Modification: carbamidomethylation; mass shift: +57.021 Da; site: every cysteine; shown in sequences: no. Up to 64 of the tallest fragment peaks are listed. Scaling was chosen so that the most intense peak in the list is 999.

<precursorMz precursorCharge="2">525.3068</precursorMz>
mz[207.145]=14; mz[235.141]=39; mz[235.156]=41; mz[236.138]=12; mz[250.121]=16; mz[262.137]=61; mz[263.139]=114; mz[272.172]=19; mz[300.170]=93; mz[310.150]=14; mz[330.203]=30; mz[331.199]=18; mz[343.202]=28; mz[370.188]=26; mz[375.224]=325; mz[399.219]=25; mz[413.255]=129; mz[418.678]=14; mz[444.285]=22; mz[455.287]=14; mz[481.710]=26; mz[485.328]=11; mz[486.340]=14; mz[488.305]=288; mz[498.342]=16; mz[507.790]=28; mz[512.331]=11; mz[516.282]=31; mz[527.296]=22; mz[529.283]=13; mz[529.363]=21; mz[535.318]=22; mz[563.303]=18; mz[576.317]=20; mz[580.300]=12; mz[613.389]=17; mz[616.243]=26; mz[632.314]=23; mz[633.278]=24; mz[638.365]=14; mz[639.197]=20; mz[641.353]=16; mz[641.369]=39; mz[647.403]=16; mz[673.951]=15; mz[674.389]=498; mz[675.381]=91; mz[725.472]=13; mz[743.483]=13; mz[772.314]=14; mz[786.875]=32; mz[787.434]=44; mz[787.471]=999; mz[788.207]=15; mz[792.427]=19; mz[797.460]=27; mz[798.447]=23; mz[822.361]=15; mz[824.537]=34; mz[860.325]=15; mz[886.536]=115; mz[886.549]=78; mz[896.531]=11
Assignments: 262.137 -> y2+ +DK | 375.224 -> y3+ +I | 488.305 -> y4+ +L | 674.389 -> y5+ +W | 787.471 -> y6+ +L | 886.536 -> y7+ +V | 263.139 -> b2+ +YV | 675.381 -> b5+ +LWL | 235.141 -> a2+ | 300.170 -> int. LW | 413.255 -> int. LWL
Call: YVLWLIDK
Certainty: possible, 50%
Lower-ranked matches: YVLWIIDK (possible, 50%)
Leucine and isoleucine cannot be told apart here.

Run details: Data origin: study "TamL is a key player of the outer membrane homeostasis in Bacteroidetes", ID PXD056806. The sample derives from Flavobacterium johnsoniae. Sample conditions: medium: CYE medium. Protein digestion was performed with trypsin. Analysis was carried out on timsTOF Pro.